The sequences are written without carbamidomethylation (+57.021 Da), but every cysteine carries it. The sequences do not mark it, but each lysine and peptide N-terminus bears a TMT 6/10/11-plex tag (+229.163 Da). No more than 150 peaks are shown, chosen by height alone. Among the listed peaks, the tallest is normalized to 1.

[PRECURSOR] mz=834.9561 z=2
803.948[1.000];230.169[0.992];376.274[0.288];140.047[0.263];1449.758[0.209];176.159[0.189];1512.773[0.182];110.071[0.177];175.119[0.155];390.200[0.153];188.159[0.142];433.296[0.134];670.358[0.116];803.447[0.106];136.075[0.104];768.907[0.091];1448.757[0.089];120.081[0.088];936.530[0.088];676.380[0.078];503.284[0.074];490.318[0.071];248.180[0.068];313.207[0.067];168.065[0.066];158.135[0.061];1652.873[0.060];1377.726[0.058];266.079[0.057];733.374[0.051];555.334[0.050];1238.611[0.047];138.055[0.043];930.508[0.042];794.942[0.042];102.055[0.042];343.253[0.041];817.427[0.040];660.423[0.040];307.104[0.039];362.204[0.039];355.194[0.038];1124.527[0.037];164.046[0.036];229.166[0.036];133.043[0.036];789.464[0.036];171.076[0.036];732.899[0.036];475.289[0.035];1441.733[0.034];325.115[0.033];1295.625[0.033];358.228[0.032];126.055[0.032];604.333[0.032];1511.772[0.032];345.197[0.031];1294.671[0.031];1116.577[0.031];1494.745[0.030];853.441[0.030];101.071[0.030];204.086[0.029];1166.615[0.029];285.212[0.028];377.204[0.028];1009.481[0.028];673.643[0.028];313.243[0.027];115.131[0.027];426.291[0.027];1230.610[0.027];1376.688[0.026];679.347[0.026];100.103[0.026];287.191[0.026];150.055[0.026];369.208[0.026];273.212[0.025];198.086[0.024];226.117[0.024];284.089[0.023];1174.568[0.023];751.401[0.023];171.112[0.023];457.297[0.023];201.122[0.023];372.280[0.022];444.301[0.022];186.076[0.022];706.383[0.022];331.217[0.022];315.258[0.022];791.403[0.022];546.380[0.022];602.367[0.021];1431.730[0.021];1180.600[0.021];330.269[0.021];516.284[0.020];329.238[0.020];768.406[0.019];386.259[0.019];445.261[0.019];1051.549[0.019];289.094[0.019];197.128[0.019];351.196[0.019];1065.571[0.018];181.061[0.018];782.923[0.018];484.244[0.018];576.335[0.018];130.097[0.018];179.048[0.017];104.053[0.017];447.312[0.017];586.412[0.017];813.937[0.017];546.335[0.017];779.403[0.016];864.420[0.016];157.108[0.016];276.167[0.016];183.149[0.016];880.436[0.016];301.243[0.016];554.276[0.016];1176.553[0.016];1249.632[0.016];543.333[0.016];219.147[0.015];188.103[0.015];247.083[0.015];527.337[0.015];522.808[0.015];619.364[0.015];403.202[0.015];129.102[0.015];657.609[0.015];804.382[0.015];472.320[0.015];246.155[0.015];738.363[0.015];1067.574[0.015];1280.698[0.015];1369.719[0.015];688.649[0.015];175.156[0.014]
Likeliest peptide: CLTEFENLGK (prob. 99%)
PTMs: only the fixed ones | Formula: C68[13C]8H123N15[15N]2O22S | Calculated monoisotopic mass: 1667.8958 Da | Precursor error: +1.1 ppm | Backbone bonds with an ion: 9 of 9 | Neutral mass: 1667.898 Da | Order not shown by the fragments: none
Fragment annotation:
376.274	y1
433.296	y2
546.380	y3
660.423	y4
789.464	y5
936.530	y6
1065.571	y7
1166.615	y8
390.200	b1
503.284	b2
604.333	b3
733.374	b4
880.436	b5
1009.481	b6
362.204	a1
475.289	a2
576.335	a3
102.055	imm E
120.081	imm F
133.043	imm C(cam)
230.169	whole tag

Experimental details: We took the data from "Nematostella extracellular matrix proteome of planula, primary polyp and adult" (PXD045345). Sample source (organism): Nematostella vectensis. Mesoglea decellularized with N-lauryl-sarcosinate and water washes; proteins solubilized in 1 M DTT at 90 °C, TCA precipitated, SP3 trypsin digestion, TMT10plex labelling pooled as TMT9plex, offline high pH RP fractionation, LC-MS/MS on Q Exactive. Sample details: material: decellularized mesoglea (extracellular matrix). Protease for the digest: trypsin. Measurements were performed with Q Exactive as the instrument.